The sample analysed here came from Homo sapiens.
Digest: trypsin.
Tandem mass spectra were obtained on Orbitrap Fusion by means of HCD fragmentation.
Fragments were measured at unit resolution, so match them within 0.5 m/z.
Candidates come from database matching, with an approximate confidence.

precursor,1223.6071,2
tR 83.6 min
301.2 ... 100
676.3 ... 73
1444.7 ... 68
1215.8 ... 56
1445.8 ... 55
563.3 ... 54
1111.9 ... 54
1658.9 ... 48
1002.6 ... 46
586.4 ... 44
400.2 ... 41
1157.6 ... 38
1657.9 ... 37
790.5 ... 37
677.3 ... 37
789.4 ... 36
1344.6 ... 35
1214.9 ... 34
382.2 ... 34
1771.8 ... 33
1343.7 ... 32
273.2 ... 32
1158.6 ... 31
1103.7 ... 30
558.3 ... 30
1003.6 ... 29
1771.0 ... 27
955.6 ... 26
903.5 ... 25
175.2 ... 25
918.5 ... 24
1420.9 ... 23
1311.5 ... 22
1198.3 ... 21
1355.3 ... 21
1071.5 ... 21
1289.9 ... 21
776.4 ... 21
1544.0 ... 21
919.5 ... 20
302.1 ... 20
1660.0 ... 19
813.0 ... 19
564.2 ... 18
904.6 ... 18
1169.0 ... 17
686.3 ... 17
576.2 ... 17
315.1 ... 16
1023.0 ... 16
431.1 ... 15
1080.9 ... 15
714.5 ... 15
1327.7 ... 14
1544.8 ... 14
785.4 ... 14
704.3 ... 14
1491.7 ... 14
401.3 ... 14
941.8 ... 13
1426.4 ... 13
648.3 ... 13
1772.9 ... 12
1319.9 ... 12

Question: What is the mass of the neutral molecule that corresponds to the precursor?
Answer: 2445.200 Da [(m/z − 1.00728) × 2].

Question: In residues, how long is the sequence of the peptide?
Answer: Residues: 20.

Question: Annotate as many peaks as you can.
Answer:
175.2 → y1
955.6 → y8
1157.6 → y10
1343.7 → y11
1444.7 → y12
1657.9 → y14
1771.0 → y15
301.2 → b2
400.2 → b3
563.3 → b4
676.3 → b5
789.4 → b6
903.5 → b7
1002.6 → b8
1103.7 → b9
1491.7 → b12
382.2 → b3-H2O
273.2 → a2
648.3 → a5
1214.9 → p-H2O++
401.3 → b3 isotope
564.2 → b4 isotope
677.3 → b5 isotope
904.6 → b7 isotope
1003.6 → b8 isotope
1158.6 → y10 isotope
1445.8 → y12 isotope
1658.9 → y14 isotope
1771.8 → y15 isotope

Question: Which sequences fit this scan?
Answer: HYVYIINVTWSDSTSQTIYR
Posterior probability: 99%

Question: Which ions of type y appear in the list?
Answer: y1, y8, y10, y11, y12, y14 and y15.

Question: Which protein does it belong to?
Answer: SH3 and PX domain-containing protein 2A (SH3PXD2A, Q5TCZ1), residues 23 to 42.